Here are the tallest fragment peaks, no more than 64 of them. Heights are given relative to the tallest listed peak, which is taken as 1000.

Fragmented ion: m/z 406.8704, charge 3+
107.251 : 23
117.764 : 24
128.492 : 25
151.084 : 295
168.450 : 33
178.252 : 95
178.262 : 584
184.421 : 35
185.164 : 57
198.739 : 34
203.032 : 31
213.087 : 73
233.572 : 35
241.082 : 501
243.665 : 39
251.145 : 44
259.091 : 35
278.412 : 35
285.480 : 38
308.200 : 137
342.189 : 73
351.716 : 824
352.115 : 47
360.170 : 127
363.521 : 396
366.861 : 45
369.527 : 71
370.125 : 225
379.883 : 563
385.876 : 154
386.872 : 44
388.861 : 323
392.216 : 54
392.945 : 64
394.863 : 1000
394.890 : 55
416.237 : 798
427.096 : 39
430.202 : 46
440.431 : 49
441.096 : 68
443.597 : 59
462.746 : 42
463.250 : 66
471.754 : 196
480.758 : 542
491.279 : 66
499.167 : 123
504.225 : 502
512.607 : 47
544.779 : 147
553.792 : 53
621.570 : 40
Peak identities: 241.082 b2-H2O; 259.091 b2; 308.200 y5++; 351.716 y6++; 370.125 b3-H2O; 416.237 y7++; 471.754 y8-H2O++; 480.758 y8++; 499.167 b4-H2O
Possible identities: {"EEEESARQKL": "90%"}
Mods: none
Calculated mass: 1217.5888 Da
Mass error: +0.5 ppm
From protein: Myosin-9 (MYH9, P35579)
Residues: 953-962
Taxon: Homo sapiens
Residues whose order the peaks leave open: A6-L10

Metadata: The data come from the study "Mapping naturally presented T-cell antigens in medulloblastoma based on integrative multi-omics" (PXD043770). Species: Homo sapiens. Conditions of this sample: material: brain tumor tissue; clinical group: medulloblastoma; extract: HLA class I immunoprecipitation (W6/32). A protease was not used on the sample before the peptides were measured. Mass spectrometer: Orbitrap Fusion Lumos. Fragmentation method: CID.